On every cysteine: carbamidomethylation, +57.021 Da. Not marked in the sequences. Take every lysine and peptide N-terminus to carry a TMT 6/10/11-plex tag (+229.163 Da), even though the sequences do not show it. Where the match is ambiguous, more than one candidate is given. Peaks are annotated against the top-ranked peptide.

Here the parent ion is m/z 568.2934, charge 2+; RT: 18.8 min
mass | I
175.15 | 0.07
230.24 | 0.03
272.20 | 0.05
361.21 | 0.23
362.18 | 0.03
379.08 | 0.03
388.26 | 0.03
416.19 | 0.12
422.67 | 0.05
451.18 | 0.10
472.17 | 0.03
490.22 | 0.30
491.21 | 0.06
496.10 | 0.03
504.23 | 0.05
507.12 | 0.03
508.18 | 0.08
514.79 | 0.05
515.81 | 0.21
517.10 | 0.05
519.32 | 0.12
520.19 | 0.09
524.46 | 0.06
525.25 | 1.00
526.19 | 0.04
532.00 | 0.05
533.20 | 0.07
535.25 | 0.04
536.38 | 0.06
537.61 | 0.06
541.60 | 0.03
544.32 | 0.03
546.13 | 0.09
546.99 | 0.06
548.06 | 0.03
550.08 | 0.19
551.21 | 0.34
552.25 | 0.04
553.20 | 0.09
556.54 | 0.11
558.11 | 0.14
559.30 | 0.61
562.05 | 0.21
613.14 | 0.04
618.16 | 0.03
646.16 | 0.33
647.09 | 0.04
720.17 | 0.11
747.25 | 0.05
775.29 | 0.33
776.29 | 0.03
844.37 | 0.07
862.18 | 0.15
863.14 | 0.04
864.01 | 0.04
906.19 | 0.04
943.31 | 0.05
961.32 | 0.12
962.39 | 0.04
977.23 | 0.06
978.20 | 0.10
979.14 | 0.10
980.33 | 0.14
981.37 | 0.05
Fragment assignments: 175.15 = y_1, 361.21 = y_3, 490.22 = y_4, 720.17 = y_6, 416.19 = b_2, 517.10 = b_3, 646.16 = b_4, 775.29 = b_5, 862.18 = b_6, 961.32 = b_7, 472.17 = y_4-H2O, 844.37 = b_6-H2O, 943.31 = b_7-H2O, 388.26 = a_2, 747.25 = a_5, 559.30 = precursor-H2O²⁺, 362.18 = y_3 M+1, 491.21 = y_4 M+1, 647.09 = b_4 M+1, 776.29 = b_5 M+1, 863.14 = b_6 M+1, 962.39 = b_7 M+1
Sequence: GETEESVR (0.99)
Monoisotopic mass: 1134.5720 Da
Precursor error: +0.2 ppm
Share of listed intensity explained: 40%
Source protein: Biorientation of chromosomes in cell division protein 1-like 1 (Bod1l, E9Q6J5)
Location: 761-768
Protein's organism: Mus musculus
Order not fixed by the main ion series: G1-E2

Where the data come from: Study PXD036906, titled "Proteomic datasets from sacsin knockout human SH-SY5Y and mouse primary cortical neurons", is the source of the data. Species of origin: Mus musculus. The enzyme used for digestion was trypsin. The technique used to fragment the peptides was CID. Fragment tolerance: 0.5 m/z.